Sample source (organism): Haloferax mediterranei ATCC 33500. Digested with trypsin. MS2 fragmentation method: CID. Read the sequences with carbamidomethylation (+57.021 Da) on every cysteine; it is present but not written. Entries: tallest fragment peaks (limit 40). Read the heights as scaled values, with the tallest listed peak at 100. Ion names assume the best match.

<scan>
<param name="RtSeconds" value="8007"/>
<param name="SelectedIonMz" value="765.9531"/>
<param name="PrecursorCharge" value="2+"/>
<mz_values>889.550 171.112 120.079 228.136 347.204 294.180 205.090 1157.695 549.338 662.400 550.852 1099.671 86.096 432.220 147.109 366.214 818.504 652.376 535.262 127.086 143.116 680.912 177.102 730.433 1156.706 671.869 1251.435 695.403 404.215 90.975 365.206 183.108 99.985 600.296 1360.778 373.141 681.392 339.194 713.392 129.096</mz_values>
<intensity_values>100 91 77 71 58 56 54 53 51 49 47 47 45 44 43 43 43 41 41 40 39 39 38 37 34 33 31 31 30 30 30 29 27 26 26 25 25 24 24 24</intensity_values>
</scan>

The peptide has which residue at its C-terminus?
Lysine, i.e. K.

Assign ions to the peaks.
y2 (294.180), y5 (549.338), y8 (818.504), y9 (889.550), y11 (1099.671), y12 (1156.706), y14 (1360.778), y14^2 (680.912), y15^2 (730.433), b2 (171.112), b3 (228.136), b5 (432.220), b8 (713.392), y3-H2O (347.204), a2 (143.116), immonium L/I (86.096), immonium F (120.079)

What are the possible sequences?
1. AVGFGPLAGVLALAFK	0.99

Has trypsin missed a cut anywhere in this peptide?
None present.

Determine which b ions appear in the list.
b2, b3, b5 and b8.

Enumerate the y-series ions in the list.
y2, y5, y8, y9, y11, y12, y14 and y15.